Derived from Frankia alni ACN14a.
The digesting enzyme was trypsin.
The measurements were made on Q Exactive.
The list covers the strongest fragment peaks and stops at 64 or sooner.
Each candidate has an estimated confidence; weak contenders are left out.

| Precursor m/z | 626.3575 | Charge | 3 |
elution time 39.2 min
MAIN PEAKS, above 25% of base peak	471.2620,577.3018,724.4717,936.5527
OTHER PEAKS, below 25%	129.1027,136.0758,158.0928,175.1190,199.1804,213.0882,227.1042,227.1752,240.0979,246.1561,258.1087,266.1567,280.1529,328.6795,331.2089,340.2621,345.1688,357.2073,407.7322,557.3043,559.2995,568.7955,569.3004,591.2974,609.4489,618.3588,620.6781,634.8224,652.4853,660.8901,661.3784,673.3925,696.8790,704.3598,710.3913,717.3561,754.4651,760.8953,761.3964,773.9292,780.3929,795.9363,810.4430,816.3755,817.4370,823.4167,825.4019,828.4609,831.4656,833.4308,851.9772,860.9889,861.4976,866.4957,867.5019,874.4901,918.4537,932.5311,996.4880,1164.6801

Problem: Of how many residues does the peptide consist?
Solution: It has 16 residues.

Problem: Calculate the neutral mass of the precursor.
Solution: 1876.051 Da [(m/z − 1.00728) × 3].

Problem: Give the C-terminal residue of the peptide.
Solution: Arginine, symbol R.

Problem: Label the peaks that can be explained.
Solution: 175.1190: y1 +R, 331.2089: y3 +VG, 557.3043: y5 +PE, 357.2073: y6++ +R, 471.2620: y8++ +VE, 577.3018: y10++ +PD, 227.1752: b2 +LI, 340.2621: b3 +L, 609.4489: b5 +LR, 724.4717: b6 +D, 936.5527: b8 +PD, 660.8901: b11++ +VER, 773.9292: b13++ +PE, 851.9772: b15++ +VG, 158.0928: y1-NH3, 704.3598: y12-NH3++, 760.8953: y13-NH3++, 817.4370: y14-NH3++, 199.1804: a2, 620.6781: precursor-NH3+++, 213.0882: internal DP, 227.1042: internal PE, 761.3964: y13-NH3++ 13C

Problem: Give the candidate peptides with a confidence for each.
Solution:
- LILLRDPDVERPEVGR: high

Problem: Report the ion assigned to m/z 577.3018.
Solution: m/z 577.3018 represents y10++, namely the last 10 residues (PDVERPEVGR), charge 2+.

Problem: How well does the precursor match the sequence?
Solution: The theoretical m/z is 626.3583, which gives an error of -1.3 ppm.